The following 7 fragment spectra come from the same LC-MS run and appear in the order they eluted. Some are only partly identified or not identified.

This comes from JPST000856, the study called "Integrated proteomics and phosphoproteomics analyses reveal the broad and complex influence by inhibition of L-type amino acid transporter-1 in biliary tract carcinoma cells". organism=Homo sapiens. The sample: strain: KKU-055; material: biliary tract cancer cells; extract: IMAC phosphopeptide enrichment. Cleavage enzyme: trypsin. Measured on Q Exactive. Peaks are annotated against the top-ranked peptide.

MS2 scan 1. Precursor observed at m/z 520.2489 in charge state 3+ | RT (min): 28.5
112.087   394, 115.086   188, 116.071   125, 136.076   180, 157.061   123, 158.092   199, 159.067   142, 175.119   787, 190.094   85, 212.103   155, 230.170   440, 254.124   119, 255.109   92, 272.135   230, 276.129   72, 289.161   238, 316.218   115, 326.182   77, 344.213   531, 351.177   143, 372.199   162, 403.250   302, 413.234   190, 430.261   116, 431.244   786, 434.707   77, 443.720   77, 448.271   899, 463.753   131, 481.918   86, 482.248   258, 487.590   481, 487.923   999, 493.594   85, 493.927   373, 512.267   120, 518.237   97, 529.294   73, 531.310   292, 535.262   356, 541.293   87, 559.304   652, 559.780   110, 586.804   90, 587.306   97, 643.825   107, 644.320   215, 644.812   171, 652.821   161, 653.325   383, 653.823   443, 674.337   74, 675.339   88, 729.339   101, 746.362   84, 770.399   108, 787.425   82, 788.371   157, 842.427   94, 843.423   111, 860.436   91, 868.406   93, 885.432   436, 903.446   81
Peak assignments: y(1) +R = 175.12; y(2) +N = 289.16; b(1) +(+229.16)-N = 344.21; b(2) +S = 431.24; b(3) +Q = 559.30; b(5) +PN = 770.40; b(6)(2+) +R = 463.75; y(1)-NH3 = 158.09; y(2)-NH3 = 272.14; y(3)-H3PO4 = 372.20; y(4)-H3PO4 = 535.26; b(2)-H2O = 413.23; b(3)-H2O = 541.29; b(8)-H3PO4(2+) = 586.80; b(9)-H3PO4(2+) = 643.83; a(1) = 316.22; a(2) = 403.25; a(3) = 531.31; precursor-H3PO4(3+) = 487.59; int PN = 212.10; R-NH3 immonium = 112.09; Y immonium = 136.08; cleaved tag = 230.17; b(8)-H3PO4(2+)+i = 587.31
First choice: (+229.16)-NSQPNRYT(+79.97)NR (99%)
Molecular formula: C58[13C]4H101N21[15N]O23P
Explained intensity: 49%

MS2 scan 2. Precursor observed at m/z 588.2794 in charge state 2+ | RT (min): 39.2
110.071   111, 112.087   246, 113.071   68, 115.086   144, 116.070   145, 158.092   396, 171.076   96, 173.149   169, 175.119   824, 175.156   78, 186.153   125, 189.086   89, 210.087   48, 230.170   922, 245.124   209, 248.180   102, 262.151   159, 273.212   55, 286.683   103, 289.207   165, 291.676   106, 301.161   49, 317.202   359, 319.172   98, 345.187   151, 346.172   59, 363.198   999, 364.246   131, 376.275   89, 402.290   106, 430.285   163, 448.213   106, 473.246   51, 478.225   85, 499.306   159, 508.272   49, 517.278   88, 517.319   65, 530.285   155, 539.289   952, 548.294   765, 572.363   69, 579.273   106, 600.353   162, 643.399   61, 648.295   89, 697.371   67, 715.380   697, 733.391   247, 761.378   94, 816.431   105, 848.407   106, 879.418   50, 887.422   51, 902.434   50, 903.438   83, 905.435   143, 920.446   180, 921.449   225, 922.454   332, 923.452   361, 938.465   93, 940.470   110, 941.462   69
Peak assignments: y(1) +R = 175.12; y(2) +S = 262.15; y(3) +T = 363.20; y(4) +D = 478.23; y(5) +T = 579.27; b(1) +(+229.16)-S = 317.20; b(2) +L = 430.29; y(1)-NH3 = 158.09; y(2)-NH3 = 245.12; y(3)-H2O = 345.19; y(3)-NH3 = 346.17; y(6)-H3PO4 = 648.30; y(7)-H3PO4 = 761.38; b(3)-H3PO4 = 499.31; b(4)-H3PO4 = 600.35; b(5)-H3PO4 = 715.38; b(6)-H3PO4 = 816.43; a(1) = 289.21; a(2) = 402.29; precursor-H3PO4(2+) = 539.29; int TS-H2O = 171.08; int TS = 189.09; R-NH3 immonium = 112.09; cleaved tag = 230.17
First choice: (+229.16)-SLS(+79.97)TDTSR (80%) / (+229.16)-SLST(+79.97)DTSR (15%)

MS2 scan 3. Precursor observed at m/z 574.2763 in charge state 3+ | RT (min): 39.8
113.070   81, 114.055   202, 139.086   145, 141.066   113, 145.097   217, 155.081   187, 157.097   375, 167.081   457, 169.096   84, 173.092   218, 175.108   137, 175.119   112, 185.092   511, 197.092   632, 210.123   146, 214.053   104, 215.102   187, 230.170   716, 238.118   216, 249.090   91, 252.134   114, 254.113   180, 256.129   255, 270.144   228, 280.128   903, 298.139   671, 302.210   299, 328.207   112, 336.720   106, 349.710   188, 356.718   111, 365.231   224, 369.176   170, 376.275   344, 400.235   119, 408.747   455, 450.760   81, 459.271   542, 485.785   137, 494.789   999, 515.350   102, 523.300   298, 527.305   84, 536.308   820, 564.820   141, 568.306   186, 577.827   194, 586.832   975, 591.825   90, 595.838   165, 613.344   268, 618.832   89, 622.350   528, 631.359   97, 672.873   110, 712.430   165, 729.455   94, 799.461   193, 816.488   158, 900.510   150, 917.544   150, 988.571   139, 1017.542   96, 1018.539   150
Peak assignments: y(1) +K(+229.16) = 376.28; y(3)(2+) +AR = 302.21; b(1) +(+42.01)-A = 114.06; b(2) +T = 215.10; y(2)-NH3 = 515.35; y(4)-H3PO4(2+) = 336.72; y(5)-H3PO4 = 729.46; y(5)-H3PO4(2+) = 365.23; y(6)-H3PO4 = 816.49; y(6)-H3PO4(2+) = 408.75; y(7)-H3PO4 = 917.54; y(7)-H3PO4(2+) = 459.27; y(8)-H3PO4 = 988.57; y(8)-H3PO4(2+) = 494.79; y(9)-H3PO4(2+) = 568.31; y(10)-H3PO4(2+) = 618.83; b(2)-H2O = 197.09; b(3)-H2O = 298.14; b(4)-H2O = 369.18; cleaved tag = 230.17
First choice: (+42.01)-ATTATM(+15.99)ATSGS(+79.97)ARK(+229.16) (99%)
Molecular formula: C63[13C]4H119N19[15N]O28PS
Explained intensity: 39%

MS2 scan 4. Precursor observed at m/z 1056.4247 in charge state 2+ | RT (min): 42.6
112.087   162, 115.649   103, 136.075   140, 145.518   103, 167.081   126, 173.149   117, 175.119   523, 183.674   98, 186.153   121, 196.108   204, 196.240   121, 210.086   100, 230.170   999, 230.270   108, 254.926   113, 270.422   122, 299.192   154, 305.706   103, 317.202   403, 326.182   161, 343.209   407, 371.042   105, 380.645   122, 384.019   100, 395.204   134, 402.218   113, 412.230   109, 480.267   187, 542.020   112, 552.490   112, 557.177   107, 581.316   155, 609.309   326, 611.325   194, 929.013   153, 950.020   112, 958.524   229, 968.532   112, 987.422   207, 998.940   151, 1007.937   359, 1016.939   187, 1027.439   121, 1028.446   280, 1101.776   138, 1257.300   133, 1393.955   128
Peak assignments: y(1) +R = 175.12; y(3) +PA = 343.21; b(1) +(+229.16)-S = 317.20; b(2) +Y = 480.27; b(3) +E = 609.31; b(7) = 1027.44; y(3)-NH3 = 326.18; y(4)-H3PO4 = 412.23; y(7)-H3PO4 = 611.33; y(10)-H3PO4 = 987.42; a(3) = 581.32; R-NH3 immonium = 112.09; Y immonium = 136.08; cleaved tag = 230.17
First choice: (+229.16)-SYESSEDC(+57.02)SEAAGS(+79.97)PAR (99%)
Molecular formula: C78[13C]4H128N22[15N]O38PS
Explained intensity: 47%

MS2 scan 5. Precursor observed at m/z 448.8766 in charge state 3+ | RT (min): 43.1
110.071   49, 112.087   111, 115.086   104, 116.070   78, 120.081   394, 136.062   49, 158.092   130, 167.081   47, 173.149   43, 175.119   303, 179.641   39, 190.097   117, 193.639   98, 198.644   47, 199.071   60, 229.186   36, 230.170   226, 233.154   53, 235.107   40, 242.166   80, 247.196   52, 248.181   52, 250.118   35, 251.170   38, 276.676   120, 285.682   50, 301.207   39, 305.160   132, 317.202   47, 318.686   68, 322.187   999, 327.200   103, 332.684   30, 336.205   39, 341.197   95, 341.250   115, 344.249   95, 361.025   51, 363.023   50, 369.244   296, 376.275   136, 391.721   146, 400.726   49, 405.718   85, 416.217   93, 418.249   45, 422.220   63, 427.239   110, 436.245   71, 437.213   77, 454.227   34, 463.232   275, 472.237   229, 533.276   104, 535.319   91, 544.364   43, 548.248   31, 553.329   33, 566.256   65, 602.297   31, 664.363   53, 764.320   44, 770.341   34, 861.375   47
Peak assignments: y(1) +R = 175.12; y(2) +F = 322.19; y(3) +D = 437.21; y(4) +E = 566.26; b(1)(2+) +(+229.16)-R = 193.64; b(2)(2+) +P = 242.17; y(1)-NH3 = 158.09; y(2)-NH3 = 305.16; y(4)-H2O = 548.25; y(6)-H3PO4 = 764.32; y(7)-H3PO4 = 861.38; b(3)-H3PO4(2+) = 276.68; b(4)-H3PO4(2+) = 341.20; b(5)-H3PO4(2+) = 405.72; b(6)-H3PO4(2+) = 463.23; precursor-H3PO4(3+) = 416.22; R-NH3 immonium = 112.09; F immonium = 120.08; cleaved tag = 230.17
First choice: (+229.16)-RPS(+79.97)EEDFR (99%)
Molecular formula: C51[13C]4H87N15[15N]O21P
Explained intensity: 52%

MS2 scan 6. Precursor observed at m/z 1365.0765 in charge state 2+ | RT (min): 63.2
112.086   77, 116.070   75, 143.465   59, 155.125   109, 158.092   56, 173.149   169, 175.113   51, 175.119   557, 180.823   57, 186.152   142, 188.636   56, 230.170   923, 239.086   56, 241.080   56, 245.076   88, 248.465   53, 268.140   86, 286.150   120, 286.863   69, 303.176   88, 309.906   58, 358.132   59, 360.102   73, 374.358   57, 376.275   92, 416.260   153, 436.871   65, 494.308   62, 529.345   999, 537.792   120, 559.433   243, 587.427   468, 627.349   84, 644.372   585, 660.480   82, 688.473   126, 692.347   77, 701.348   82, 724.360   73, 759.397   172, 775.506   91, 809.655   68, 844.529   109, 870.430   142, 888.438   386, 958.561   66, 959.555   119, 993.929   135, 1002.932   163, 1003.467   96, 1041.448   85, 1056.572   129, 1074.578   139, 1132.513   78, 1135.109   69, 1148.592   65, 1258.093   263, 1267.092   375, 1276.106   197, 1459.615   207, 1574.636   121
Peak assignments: y(1) +R = 175.12; y(2) +Q = 303.18; y(3) +L = 416.26; y(4) +L = 529.35; y(5) +D = 644.37; y(6) +D = 759.40; y(7) +E = 888.44; y(8) +D = 1003.47; y(9) +E = 1132.51; b(1) +(+229.16)-K(+229.16) = 587.43; b(2) +T = 688.47; b(3) +S = 775.51; y(1)-NH3 = 158.09; y(2)-NH3 = 286.15; y(5)-NH3 = 627.35; y(7)-H2O = 870.43; y(12)-H3PO4 = 1459.62; y(13)-H3PO4 = 1574.64; b(4)-H3PO4 = 844.53; b(5)-H3PO4 = 959.56; b(6)-H3PO4 = 1074.58; a(1) = 559.43; a(2) = 660.48; int DE = 245.08; int DDE = 360.10; R-NH3 immonium = 112.09; cleaved tag = 230.17
First choice: (+229.16)-K(+229.16)TSS(+79.97)DDES(+79.97)EEDEDDLLQR (95%)
Molecular formula: C98[13C]8H173N25[15N]2O52P2
Explained intensity: 65%

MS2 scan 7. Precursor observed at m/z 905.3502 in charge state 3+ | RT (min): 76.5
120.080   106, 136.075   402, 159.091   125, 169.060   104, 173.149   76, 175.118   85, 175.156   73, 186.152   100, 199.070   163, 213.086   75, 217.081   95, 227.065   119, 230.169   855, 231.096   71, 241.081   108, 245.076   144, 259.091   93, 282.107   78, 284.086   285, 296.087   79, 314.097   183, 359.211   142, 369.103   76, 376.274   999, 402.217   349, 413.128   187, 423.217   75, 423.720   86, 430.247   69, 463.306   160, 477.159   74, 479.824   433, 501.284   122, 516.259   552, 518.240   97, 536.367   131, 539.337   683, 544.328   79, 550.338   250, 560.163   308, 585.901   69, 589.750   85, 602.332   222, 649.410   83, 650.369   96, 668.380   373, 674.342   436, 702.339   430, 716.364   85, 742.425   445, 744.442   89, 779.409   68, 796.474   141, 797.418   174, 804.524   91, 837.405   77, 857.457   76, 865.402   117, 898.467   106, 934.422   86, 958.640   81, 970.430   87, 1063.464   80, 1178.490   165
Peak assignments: y(1) +K(+229.16) = 376.27; y(2) +Y = 539.34; y(3) +E = 668.38; y(4) +E = 797.42; y(5) +T = 898.47; b(2) +(+229.16)-GD = 402.22; b(3) +N = 516.26; b(4) +W = 702.34; b(5) +Y = 865.40; y(3)-H2O = 650.37; y(4)-H2O = 779.41; b(6)-H3PO4 = 934.42; b(7)-H3PO4 = 1063.46; b(8)-H3PO4 = 1178.49; a(4) = 674.34; a(5) = 837.41; Y immonium = 136.08; W immonium = 159.09; cleaved tag = 230.17
First choice: (+229.16)-GDNWYS(+79.97)EDEDT(+79.97)DTEEYK(+229.16) (98%)
Molecular formula: C104[13C]8H160N22[15N]2O50P2
Explained intensity: 51%